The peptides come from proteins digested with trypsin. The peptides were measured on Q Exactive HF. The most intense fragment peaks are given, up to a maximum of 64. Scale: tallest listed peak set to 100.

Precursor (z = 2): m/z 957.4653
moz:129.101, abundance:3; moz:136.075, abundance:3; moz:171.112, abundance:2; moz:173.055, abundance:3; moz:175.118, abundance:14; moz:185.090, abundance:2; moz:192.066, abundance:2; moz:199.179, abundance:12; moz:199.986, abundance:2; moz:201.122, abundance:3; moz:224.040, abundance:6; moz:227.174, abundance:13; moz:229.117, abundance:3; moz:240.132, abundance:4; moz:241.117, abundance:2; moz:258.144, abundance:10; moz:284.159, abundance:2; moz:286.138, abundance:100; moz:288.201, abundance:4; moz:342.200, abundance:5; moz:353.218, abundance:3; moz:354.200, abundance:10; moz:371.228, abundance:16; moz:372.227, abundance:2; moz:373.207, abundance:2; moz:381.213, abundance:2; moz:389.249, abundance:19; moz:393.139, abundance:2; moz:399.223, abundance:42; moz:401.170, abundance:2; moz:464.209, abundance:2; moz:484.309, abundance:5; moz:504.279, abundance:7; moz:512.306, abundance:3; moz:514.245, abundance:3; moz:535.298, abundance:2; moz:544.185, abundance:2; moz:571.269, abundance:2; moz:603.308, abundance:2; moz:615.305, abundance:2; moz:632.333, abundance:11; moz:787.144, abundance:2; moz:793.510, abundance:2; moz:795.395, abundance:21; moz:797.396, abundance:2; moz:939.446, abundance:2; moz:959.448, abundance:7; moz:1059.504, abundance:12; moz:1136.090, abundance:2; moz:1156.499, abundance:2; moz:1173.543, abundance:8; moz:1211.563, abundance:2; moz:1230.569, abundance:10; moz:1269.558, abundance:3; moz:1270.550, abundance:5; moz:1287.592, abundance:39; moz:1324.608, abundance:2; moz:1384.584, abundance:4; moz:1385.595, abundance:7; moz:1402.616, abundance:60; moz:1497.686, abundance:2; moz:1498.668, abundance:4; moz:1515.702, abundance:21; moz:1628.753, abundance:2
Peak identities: 286.138 b3 | 1402.616 y12 | 399.223 b4 | 1287.592 y11 | 1515.702 y13 | 795.395 y6 | 389.249 y3 | 371.228 a4 | 175.118 y1 | 227.174 internal IL | 1059.504 y8 | 199.179 internal IL-CO | 632.333 y5 | 1230.569 y10 | 258.144 a3 | 1173.543 y9 | 1385.595 y12-NH3 | 504.279 y4 | 342.200 internal DIL | 484.309 a5 | 1498.668 y13-NH3 | 288.201 y2 | 512.306 b5 | 136.075 imm(Y) | 229.117 internal DI | 173.055 b2 | 201.122 internal DI-CO | 939.446 b10-NH3 | 372.227 y3-NH3 | 1497.686 y13-H2O | 615.305 y5-NH3 | 381.213 b4-H2O
Top candidate: GDILIDGGNTYYQDTIR (confidence 0.99)
Precursor mass error: -0.3 ppm
Share of listed intensity explained: 84%
Bond coverage: 14 of 16
Precursor neutral mass: 1912.916 Da